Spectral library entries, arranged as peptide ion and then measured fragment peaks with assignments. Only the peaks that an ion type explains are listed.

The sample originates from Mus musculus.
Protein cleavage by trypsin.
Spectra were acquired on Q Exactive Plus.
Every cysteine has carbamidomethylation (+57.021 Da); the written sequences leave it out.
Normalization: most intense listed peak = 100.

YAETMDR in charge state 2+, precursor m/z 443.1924
1) 74.061, Intensität 3 "T immonium"
2) 84.045, Intensität 2 "E-H2O immonium"
3) 102.055, Intensität 4 "E immonium"
4) 104.053, Intensität 2 "M immonium"
5) 112.087, Intensität 2 "R-NH3 immonium"
6) 136.076, Intensität 100 "Y immonium"
7) 158.092, Intensität 2 "y1-NH3"
8) 173.092, Intensität 1 "int. AE-CO"
9) 175.119, Intensität 19 "y1"
10) 201.087, Intensität 2 "int. AE"
11) 207.112, Intensität 46 "a2"
12) 235.107, Intensität 16 "b2"
13) 273.119, Intensität 3 "y2-NH3"
14) 290.146, Intensität 3 "y2"
15) 404.158, Intensität 2 "y3-NH3"
16) 421.185, Intensität 5 "y3"
17) 522.233, Intensität 18 "y4"
18) 633.263, Intensität 7 "y5-H2O"
19) 651.275, Intensität 27 "y5"
20) 704.300, Intensität 1 "y6-H2O"
21) 722.312, Intensität 22 "y6"
How sure: 0.99

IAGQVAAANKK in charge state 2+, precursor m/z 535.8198
1) 84.045, Intensität 3 "Q-NH3 immonium"
2) 84.081, Intensität 7 "K-NH3 immonium"
3) 86.097, Intensität 100 "L/I immonium"
4) 101.071, Intensität 11 "Q immonium"
5) 129.066, Intensität 6 "int. AG"
6) 129.102, Intensität 15 "y1-H2O"
7) 130.086, Intensität 4 "y1-NH3"
8) 147.113, Intensität 8 "y1"
9) 157.133, Intensität 57 "a2"
10) 185.128, Intensität 54 "b2"
11) 186.087, Intensität 28 "int. GQ"
12) 242.150, Intensität 10 "b3"
13) 243.145, Intensität 7 "int. NK"
14) 257.124, Intensität 26 "int. AGQ"
15) 275.207, Intensität 6 "y2"
16) 285.155, Intensität 9 "int. GQV"
17) 299.171, Intensität 2 "int. QVA"
18) 328.161, Intensität 5 "int. AAAN"
19) 342.213, Intensität 4 "a4"
20) 351.218, Intensität 3 "y7(2+)"
21) 353.182, Intensität 4 "b4-NH3"
22) 356.194, Intensität 14 "int. AGQV"
23) 370.208, Intensität 17 "b4"
24) 389.251, Intensität 11 "y3"
25) 406.736, Intensität 4 "y8-NH3(2+)"
26) 435.246, Intensität 3 "y9-NH3(2+)"
27) 441.281, Intensität 4 "a5"
28) 443.759, Intensität 13 "y9(2+)"
29) 460.287, Intensität 16 "y4"
30) 469.277, Intensität 4 "b5"
31) 470.764, Intensität 3 "y10-NH3(2+)"
32) 479.277, Intensität 21 "y10(2+)"
33) 531.324, Intensität 26 "y5"
34) 585.336, Intensität 3 "y6-NH3"
35) 602.361, Intensität 76 "y6"
36) 684.405, Intensität 3 "y7-NH3"
37) 701.430, Intensität 56 "y7"
38) 812.460, Intensität 4 "y8-NH3"
39) 829.489, Intensität 6 "y8"
40) 869.483, Intensität 7 "y9-NH3"
41) 886.509, Intensität 49 "y9"
42) 940.522, Intensität 4 "y10-NH3"
43) 957.546, Intensität 22 "y10"
How sure: 0.99